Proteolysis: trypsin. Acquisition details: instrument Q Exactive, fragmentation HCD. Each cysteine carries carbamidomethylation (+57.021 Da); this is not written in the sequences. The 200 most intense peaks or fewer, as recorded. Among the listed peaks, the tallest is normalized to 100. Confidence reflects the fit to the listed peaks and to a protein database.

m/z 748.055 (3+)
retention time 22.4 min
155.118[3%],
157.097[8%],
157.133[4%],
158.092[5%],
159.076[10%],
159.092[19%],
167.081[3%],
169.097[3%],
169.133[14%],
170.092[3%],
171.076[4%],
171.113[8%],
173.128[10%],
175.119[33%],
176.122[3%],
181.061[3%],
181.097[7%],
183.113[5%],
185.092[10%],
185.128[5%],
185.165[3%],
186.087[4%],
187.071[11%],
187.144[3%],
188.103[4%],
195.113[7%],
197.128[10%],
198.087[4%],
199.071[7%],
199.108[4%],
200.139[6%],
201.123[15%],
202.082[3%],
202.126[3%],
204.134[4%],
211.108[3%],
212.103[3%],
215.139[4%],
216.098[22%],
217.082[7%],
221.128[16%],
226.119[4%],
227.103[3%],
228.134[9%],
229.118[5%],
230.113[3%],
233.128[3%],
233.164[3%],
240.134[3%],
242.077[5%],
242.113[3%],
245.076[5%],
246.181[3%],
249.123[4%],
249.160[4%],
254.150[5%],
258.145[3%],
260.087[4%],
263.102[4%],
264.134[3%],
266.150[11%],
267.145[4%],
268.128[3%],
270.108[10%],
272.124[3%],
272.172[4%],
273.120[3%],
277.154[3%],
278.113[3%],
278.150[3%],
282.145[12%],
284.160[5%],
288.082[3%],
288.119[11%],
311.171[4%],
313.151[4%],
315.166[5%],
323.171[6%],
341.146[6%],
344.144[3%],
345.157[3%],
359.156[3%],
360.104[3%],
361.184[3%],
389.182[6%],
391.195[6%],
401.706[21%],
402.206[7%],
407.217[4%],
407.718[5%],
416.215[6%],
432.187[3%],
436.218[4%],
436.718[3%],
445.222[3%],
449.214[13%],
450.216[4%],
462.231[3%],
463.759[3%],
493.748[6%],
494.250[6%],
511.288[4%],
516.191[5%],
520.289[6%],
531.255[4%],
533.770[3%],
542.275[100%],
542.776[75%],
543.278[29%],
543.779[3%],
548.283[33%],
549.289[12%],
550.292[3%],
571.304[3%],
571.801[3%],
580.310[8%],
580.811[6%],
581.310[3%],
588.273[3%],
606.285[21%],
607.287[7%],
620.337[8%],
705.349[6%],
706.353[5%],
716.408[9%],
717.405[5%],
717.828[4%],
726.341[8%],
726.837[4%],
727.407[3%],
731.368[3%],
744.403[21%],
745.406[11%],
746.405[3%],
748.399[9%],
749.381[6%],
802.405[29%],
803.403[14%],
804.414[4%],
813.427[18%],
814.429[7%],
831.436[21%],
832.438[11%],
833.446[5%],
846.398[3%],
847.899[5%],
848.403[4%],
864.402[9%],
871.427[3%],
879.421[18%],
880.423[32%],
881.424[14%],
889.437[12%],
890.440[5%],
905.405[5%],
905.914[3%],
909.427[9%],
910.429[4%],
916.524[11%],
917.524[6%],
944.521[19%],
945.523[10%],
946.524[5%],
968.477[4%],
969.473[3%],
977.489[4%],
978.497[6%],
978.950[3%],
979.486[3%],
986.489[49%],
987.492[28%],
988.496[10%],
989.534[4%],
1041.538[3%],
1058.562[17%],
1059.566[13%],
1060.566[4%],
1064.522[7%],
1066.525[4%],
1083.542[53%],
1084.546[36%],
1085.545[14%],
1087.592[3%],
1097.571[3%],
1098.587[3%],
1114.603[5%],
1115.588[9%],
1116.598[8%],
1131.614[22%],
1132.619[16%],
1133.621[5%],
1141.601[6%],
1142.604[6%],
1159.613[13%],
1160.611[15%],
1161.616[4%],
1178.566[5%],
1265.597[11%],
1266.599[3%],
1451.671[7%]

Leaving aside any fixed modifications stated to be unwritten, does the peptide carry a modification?
Negative.

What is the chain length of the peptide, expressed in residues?
21 residues.

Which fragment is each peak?
y1 +R	175.119
y3 +AD	361.184
y3++	181.097
y4 +T	462.231
y6 +GS	606.285
y7 +V	705.349
y8 +P	802.405
y8++	401.706
y9 +S	889.437
y9++	445.222
y10 +P	986.489
y10++	493.748
y11 +P	1083.542
y11++	542.275
b3 +RYE	449.214
b4 +V	548.283
b5++ +P	323.171
b6 +V	744.403
b7 +S	831.436
b8 +L	944.521
b9 +N	1058.562
b10 +T	1159.613
b10++	580.310
y1-NH3	158.092
y2-NH3	273.120
y6-H2O	588.273
y9-H2O	871.427
y9-H2O++	436.218
y10-H2O	968.477
y11-NH3	1066.525
b3-NH3	432.187
b4-NH3	531.255
b7-H2O	813.427
b7-H2O++	407.217
b8-H2O++	463.759
b9-NH3	1041.538
b10-H2O	1141.601
b10-H2O++	571.304
b10-NH3++	571.801
a4	520.289
a6	716.408
a8	916.524
a10	1131.614
int(VG)	157.097
int(AD-CO)	159.076
int(PS-H2O)	167.081
int(VP-CO)	169.133
int(TP-CO)	171.113
int(SL-CO)	173.128
int(SL-H2O)	183.113
int(PS)	185.092
int(AD)	187.071
int(NT-CO)	188.103
int(PP)	195.113
int(VP)	197.128
int(NT-H2O)	198.087
int(TP)	199.108
int(LN-CO)	200.139
int(SL)	201.123
int(EV-H2O)	211.108
int(NT)	216.098
int(LN)	228.134
int(EV)	229.118
int(PVG)	254.150
int(PPS-H2O)	264.134
int(PVS-H2O)	266.150
int(TAD-H2O)	270.108
int(PPS)	282.145
int(PVS)	284.160
int(TAD)	288.119
int(NTP)	313.151
int(SLN)	315.166
int(SLNT)	416.215
int(PVSLN)	511.288
y1 isotope	176.122
int(SL) isotope	202.126
y8++ isotope	402.206
y9-H2O++ isotope	436.718
b3 isotope	450.216
y10++ isotope	494.250
y11++ isotope	542.776
y11++ 2nd isotope	543.278
y11++ 3rd isotope	543.779
b4 isotope	549.289
b4 2nd isotope	550.292
b10++ isotope	580.811
b10++ 2nd isotope	581.310
y6 isotope	607.287
y7 isotope	706.353
a6 isotope	717.405
b6 isotope	745.406
b6 2nd isotope	746.405
y8 isotope	803.403
b7-H2O isotope	814.429
b7 isotope	832.438
b7 2nd isotope	833.446
y9 isotope	890.440
a8 isotope	917.524
b8 isotope	945.523
b8 2nd isotope	946.524
y10-H2O isotope	969.473
y10 isotope	987.492
y10 2nd isotope	988.496
b9 isotope	1059.566
b9 2nd isotope	1060.566
y11 isotope	1084.546
y11 2nd isotope	1085.545
a10 isotope	1132.619
a10 2nd isotope	1133.621
b10-H2O isotope	1142.604
b10 isotope	1160.611
b10 2nd isotope	1161.616

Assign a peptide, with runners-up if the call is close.
  RYEVPVSLNTPPSPVGSTADR - 0.99

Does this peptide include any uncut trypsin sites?
1 missed: after R1.

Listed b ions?
b3, b4, b5, b6, b7, b8, b9 and b10.